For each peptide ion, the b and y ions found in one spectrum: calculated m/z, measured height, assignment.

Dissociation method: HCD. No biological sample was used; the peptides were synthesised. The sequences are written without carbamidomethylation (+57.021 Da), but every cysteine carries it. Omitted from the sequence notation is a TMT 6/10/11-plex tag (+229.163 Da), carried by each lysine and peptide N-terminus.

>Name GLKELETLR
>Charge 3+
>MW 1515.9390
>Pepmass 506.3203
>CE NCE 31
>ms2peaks
175.119 = 999 [y1]; 287.192 = 40 [b1]; 288.203 = 50 [y2]; 379.270 = 110 [b3(2+)]; 389.251 = 320 [y3]; 400.276 = 30 [b2]; 443.792 = 480 [b4(2+)]; 500.334 = 370 [b5(2+)]; 518.293 = 30 [y4]; 559.343 = 50 [y7(2+)];
564.855 = 769 [b6(2+)]; 615.379 = 689 [b7(2+)]; 615.885 = 420 [y8(2+)]; 631.377 = 110 [y5]; 671.921 = 400 [b8(2+)]; 760.420 = 30 [y6]

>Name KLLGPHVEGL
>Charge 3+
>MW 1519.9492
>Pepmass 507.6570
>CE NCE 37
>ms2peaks
132.102 = 40 [y1]; 189.123 = 30 [y2]; 294.218 = 20 [b1(2+)]; 350.760 = 80 [b2(2+)]; 407.302 = 70 [b3(2+)]; 435.812 = 999 [b4(2+)]; 484.339 = 180 [b5(2+)]; 552.868 = 280 [b6(2+)]; 587.428 = 10 [b1]; 870.618 = 20 [b4]

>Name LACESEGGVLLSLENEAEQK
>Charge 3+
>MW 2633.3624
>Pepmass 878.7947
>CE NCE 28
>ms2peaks
376.276 = 655 [y1]; 414.291 = 54 [b2]; 504.334 = 140 [y2]; 633.377 = 150 [y3]; 703.365 = 140 [b4]; 704.414 = 290 [y4]; 919.439 = 193 [b6]; 947.500 = 183 [y6]; 976.461 = 54 [b7]; 1033.482 = 676 [b8];
1076.542 = 140 [y7]; 1132.551 = 999 [b9]; 1189.626 = 75 [y8]; 1245.635 = 537 [b10]; 1276.658 = 107 [y9]; 1358.719 = 398 [b11]; 1445.751 = 97 [b12]

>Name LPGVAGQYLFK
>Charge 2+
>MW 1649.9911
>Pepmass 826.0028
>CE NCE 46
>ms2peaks
343.254 = 999 [b1]; 376.276 = 639 [y1]; 440.307 = 60 [b2]; 497.328 = 310 [b3]; 523.344 = 549 [y2]; 596.397 = 180 [b4]; 636.428 = 210 [y3]; 667.434 = 90 [b5]; 724.456 = 70 [b6]; 799.492 = 140 [y4];
852.514 = 80 [b7]; 927.550 = 20 [y5]; 984.572 = 50 [y6]; 1015.577 = 20 [b8]; 1055.609 = 40 [y7]; 1308.751 = 30 [y10]

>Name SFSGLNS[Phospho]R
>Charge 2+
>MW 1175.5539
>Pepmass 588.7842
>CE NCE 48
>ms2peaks
175.119 = 899 [y1]; 317.202 = 749 [b1]; 464.271 = 320 [b2]; 551.303 = 579 [b3]; 608.324 = 999 [b4]; 721.408 = 150 [b5]; 835.451 = 70 [b6]

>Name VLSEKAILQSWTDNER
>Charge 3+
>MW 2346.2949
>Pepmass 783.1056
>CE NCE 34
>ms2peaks
175.119 = 494 [y1]; 304.162 = 82 [y2]; 329.239 = 463 [b1]; 418.204 = 958 [y3]; 442.323 = 196 [b2]; 508.331 = 330 [b5(2+)]; 529.355 = 72 [b3]; 533.231 = 62 [y4]; 543.850 = 711 [b6(2+)]; 600.392 = 999 [b7(2+)];
634.279 = 124 [y5]; 656.934 = 618 [b8(2+)]; 658.397 = 124 [b4]; 720.963 = 515 [b9(2+)]; 764.479 = 350 [b10(2+)]; 820.358 = 103 [y6]; 845.460 = 165 [y12(2+)]; 857.519 = 62 [b11(2+)]; 907.390 = 196 [y7]; 908.043 = 31 [b12(2+)];
909.981 = 41 [y13(2+)]; 953.497 = 113 [y14(2+)]; 965.556 = 330 [b13(2+)]; 1010.039 = 268 [y15(2+)]; 1022.578 = 41 [b14(2+)]; 1035.449 = 155 [y8]; 1087.099 = 155 [b15(2+)]; 1148.533 = 185 [y9]; 1199.776 = 31 [b7]; 1261.617 = 51 [y10];
1332.654 = 41 [y11]

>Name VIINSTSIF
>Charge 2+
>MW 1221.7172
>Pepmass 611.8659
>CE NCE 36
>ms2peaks
166.086 = 239 [y1]; 279.170 = 109 [y2]; 329.239 = 261 [b1]; 442.323 = 803 [b2]; 555.407 = 890 [b3]; 669.450 = 999 [b4]; 756.482 = 445 [b5]; 857.529 = 261 [b6]; 944.561 = 358 [b7]